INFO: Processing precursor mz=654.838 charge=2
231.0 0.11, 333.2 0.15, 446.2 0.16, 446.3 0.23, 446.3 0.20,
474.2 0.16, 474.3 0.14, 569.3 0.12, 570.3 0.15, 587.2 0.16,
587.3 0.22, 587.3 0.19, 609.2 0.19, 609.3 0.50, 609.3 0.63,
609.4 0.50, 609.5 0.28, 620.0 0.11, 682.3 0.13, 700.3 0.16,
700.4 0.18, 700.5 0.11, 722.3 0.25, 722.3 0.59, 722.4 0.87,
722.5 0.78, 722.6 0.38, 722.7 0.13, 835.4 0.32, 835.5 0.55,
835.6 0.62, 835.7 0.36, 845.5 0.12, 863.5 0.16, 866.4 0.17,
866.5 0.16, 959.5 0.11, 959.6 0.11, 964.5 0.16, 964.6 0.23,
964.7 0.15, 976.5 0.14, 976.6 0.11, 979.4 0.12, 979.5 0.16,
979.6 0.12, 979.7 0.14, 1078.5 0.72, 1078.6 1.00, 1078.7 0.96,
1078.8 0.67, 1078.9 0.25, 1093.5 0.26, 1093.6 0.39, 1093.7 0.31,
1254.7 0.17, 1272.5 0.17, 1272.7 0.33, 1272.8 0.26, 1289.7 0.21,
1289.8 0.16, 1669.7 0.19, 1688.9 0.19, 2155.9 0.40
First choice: TENEILYLGEK
Confidence: 99%
Could also be: none
Explained intensity: 29%
Measured neutral mass: 1307.661 Da
Order not shown by the fragments: T1-E2, G9-K11
Interpreted peaks:
231.0 0.11 b(2), 333.2 0.15 y(3), 446.2 0.16 unassigned, 446.3 0.23 y(4), 446.3 0.20 unassigned,
474.2 0.16 b(4), 474.3 0.14 unassigned, 569.3 0.12 b(5)-H2O, 570.3 0.15 b(5)-NH3, 587.2 0.16 unassigned,
587.3 0.22 b(5), 587.3 0.19 unassigned, 609.2 0.19 unassigned, 609.3 0.50 unassigned, 609.3 0.63 y(5),
609.4 0.50 unassigned, 609.5 0.28 unassigned, 620.0 0.11 unassigned, 682.3 0.13 b(6)-H2O, 700.3 0.16 unassigned,
700.4 0.18 b(6), 700.5 0.11 unassigned, 722.3 0.25 unassigned, 722.3 0.59 unassigned, 722.4 0.87 y(6),
722.5 0.78 unassigned, 722.6 0.38 unassigned, 722.7 0.13 unassigned, 835.4 0.32 unassigned, 835.5 0.55 unassigned,
835.6 0.62 y(7), 835.7 0.36 unassigned, 845.5 0.12 b(7)-H2O, 863.5 0.16 b(7), 866.4 0.17 unassigned,
866.5 0.16 unassigned, 959.5 0.11 unassigned, 959.6 0.11 b(8)-NH3, 964.5 0.16 unassigned, 964.6 0.23 y(8),
964.7 0.15 unassigned, 976.5 0.14 b(8), 976.6 0.11 unassigned, 979.4 0.12 unassigned, 979.5 0.16 unassigned,
979.6 0.12 unassigned, 979.7 0.14 unassigned, 1078.5 0.72 unassigned, 1078.6 1.00 y(9), 1078.7 0.96 unassigned,
1078.8 0.67 unassigned, 1078.9 0.25 unassigned, 1093.5 0.26 unassigned, 1093.6 0.39 unassigned, 1093.7 0.31 unassigned,
1254.7 0.17 unassigned, 1272.5 0.17 unassigned, 1272.7 0.33 unassigned, 1272.8 0.26 unassigned, 1289.7 0.21 unassigned,
1289.8 0.16 unassigned, 1669.7 0.19 unassigned, 1688.9 0.19 unassigned, 2155.9 0.40 unassigned

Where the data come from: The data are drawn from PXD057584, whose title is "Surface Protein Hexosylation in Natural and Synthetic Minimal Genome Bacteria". Species listed for the study: Mycoplasmoides genitalium G37 and Mycoplasma mycoides subsp. capri str. GM12. Sample details: strain: JCVI-Syn3A; material: membrane-enriched cell fraction; genotype: synthetic minimal genome; medium: SP4 medium with 3 mg/mL maltose; time: stationary phase; extract: trypsin/Lys-C digest, C18 cleanup. Peptides were generated by digestion with trypsin. The mass spectrometer was LTQ Orbitrap Velos Pro. Fragment m/z values are accurate only to about 0.5.